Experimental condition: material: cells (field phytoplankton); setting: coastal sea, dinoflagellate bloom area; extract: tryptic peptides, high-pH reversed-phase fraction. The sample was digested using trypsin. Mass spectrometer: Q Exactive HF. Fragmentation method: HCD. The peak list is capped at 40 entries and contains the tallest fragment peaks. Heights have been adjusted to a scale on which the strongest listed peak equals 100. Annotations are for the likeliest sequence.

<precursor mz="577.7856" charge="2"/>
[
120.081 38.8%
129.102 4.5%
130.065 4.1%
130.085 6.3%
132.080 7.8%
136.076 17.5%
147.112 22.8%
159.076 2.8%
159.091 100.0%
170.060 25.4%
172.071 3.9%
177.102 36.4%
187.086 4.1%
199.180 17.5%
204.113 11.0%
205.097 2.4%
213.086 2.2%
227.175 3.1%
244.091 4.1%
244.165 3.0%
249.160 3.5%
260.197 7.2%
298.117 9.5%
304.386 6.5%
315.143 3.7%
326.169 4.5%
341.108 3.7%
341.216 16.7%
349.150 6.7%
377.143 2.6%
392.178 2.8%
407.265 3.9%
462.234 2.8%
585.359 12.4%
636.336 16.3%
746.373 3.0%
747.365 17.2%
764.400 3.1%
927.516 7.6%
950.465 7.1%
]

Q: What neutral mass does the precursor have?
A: Computed: 1153.557 Da. Method: (m/z − 1.00728) × 2.

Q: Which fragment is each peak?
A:
* 159.091 = imm. W
* 120.081 = imm. F
* 177.102 = a2
* 147.112 = y1
* 747.365 = y7-NH3
* 636.336 = y6
* 260.197 = y2
* 950.465 = y8
* 130.085 = y1-NH3
* 129.102 = y1-H2O
* 187.086 = b2-H2O
* 407.265 = y3
* 315.143 = int. WQ
* 764.400 = y7
* 377.143 = int. GGDF
* 205.097 = b2

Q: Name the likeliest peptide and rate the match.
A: GFWQGGDFIK
Reliability: 99%

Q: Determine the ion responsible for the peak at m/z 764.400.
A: The ion at m/z 764.400 is y7, corresponding to the last 7 residues (QGGDFIK), charge 1+.

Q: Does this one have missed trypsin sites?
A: Zero.

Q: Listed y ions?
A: y1, y2, y3, y6, y7 and y8.